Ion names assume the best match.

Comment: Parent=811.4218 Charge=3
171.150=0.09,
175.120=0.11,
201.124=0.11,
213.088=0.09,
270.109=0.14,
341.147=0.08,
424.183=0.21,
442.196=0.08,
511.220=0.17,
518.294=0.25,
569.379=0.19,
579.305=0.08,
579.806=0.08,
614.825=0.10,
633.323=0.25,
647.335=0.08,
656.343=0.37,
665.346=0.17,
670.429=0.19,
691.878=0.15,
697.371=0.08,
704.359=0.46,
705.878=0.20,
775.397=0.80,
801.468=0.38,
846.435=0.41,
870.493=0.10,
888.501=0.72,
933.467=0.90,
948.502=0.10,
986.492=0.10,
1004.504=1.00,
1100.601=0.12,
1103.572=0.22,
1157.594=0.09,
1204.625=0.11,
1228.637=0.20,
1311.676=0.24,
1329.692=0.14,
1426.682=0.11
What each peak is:
175.120: y1 +R
518.294: y4 +ETL
633.323: y5 +D
704.359: y6 +A
775.397: y7 +A
846.435: y8 +A
933.467: y9 +S
1004.504: y10 +A
1103.572: y11 +V
1204.625: y12 +T
569.379: b5
670.429: b6 +T
801.468: b7 +M
888.501: b8 +S
1157.594: b11 +PDG
579.305: b11 2+
1228.637: b12 +A
614.825: b12 2+
1329.692: b13 +T
665.346: b13 2+
986.492: y10-H2O
870.493: b8-H2O
1311.676: b13-H2O
656.343: b13-H2O 2+
705.878: b14-H2O 2+
201.124: int LS
213.088: int PD
270.109: int PDG
341.147: int PDGA
442.196: int PDGAT
579.806: b11 2+ M+1
Potential peptides:
  RVLSLTMSPDGATVASAAADETLR [very strong]
PTMs: none
Calculated mass: 2431.2377 Da
Share of listed intensity explained: 88%
Bond coverage: 15 of 23
Precursor neutral mass: 2431.244 Da
Residues the ladder does not order: R1-L5, P9-G11, E21-L23

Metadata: Sample source (organism): Homo sapiens. Fragmentation: HCD.